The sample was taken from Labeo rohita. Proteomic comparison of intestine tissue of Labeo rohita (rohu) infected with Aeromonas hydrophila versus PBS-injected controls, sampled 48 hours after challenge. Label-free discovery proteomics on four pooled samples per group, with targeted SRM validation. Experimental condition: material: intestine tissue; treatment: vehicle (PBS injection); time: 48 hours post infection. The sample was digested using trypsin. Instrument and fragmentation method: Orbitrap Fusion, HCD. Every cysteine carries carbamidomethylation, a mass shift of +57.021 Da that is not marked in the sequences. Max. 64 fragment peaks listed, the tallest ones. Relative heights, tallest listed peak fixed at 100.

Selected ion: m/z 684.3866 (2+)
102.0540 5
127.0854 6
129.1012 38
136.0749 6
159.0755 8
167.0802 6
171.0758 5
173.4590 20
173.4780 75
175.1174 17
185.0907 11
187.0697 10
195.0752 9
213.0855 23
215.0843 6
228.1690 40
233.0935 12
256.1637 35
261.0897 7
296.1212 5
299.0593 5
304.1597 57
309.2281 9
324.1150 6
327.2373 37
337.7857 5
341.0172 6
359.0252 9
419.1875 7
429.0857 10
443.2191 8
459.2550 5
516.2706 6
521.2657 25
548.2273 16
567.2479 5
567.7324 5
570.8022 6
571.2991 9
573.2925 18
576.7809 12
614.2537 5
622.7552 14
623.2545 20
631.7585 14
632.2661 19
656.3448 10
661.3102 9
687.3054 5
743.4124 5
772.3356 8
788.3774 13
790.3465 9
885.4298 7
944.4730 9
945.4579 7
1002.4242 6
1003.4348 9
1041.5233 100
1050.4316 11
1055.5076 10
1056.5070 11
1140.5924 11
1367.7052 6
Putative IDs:
- VKVPGGSAVGGPNTK (99%)
Elemental formula: C59H102N18O19
Calculated monoisotopic mass: 1366.7569 Da
Precursor error: +1.3 ppm
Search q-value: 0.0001
Neutral mass: 1366.759 Da
Annotation:
102.0540 5 n/a
127.0854 6 n/a
129.1012 38 y1-H2O
136.0749 6 n/a
159.0755 8 n/a
167.0802 6 n/a
171.0758 5 n/a
173.4590 20 n/a
173.4780 75 n/a
175.1174 17 n/a
185.0907 11 n/a
187.0697 10 n/a
195.0752 9 n/a
213.0855 23 n/a
215.0843 6 n/a
228.1690 40 b2
233.0935 12 n/a
256.1637 35 n/a
261.0897 7 n/a
296.1212 5 n/a
299.0593 5 n/a
304.1597 57 n/a
309.2281 9 b3-H2O
324.1150 6 n/a
327.2373 37 b3
337.7857 5 n/a
341.0172 6 n/a
359.0252 9 n/a
419.1875 7 n/a
429.0857 10 n/a
443.2191 8 n/a
459.2550 5 y4
516.2706 6 y5
521.2657 25 y12++
548.2273 16 n/a
567.2479 5 n/a
567.7324 5 n/a
570.8022 6 y13++
571.2991 9 y13++ iso1
573.2925 18 y6
576.7809 12 n/a
614.2537 5 n/a
622.7552 14 n/a
623.2545 20 n/a
631.7585 14 n/a
632.2661 19 n/a
656.3448 10 n/a
661.3102 9 n/a
687.3054 5 n/a
743.4124 5 n/a
772.3356 8 n/a
788.3774 13 n/a
790.3465 9 n/a
885.4298 7 n/a
944.4730 9 y11
945.4579 7 n/a
1002.4242 6 n/a
1003.4348 9 n/a
1041.5233 100 y12
1050.4316 11 n/a
1055.5076 10 n/a
1056.5070 11 n/a
1140.5924 11 y13
1367.7052 6 n/a